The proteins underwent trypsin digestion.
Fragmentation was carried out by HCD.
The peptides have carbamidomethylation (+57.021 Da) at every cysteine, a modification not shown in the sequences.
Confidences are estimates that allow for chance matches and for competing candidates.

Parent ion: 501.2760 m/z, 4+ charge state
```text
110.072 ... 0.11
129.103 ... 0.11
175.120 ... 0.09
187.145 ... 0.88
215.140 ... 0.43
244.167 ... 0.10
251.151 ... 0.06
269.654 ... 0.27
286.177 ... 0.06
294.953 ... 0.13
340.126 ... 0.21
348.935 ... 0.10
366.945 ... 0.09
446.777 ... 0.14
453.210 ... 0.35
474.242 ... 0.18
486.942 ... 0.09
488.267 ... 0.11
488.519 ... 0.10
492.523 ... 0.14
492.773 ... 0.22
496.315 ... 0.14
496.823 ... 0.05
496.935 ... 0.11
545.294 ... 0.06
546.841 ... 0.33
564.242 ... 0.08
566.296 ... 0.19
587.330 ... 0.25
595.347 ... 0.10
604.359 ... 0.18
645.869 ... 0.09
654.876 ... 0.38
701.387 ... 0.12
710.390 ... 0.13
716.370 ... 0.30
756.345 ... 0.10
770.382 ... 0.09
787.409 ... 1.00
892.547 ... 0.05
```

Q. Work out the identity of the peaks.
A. y2 +PK 244.167, y7 892.547, y7²⁺ 446.777, y8²⁺ +V 496.315, y9²⁺ +T 546.841, y10²⁺ +D 604.359, y11²⁺ +T 654.876, b3 +SDH 340.126, b4 +L 453.210, b5 +I 566.296, y1-H2O 129.103, y10-H2O²⁺ 595.347, y11-H2O²⁺ 645.869, y12-NH3²⁺ 710.390, immonium H 110.072

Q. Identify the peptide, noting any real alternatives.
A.
* SDHLIQTDTVNLHRKPK, probability 99%

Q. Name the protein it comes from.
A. Ras-related protein Rab-9A (RAB9A, P51151), residues 179 to 195.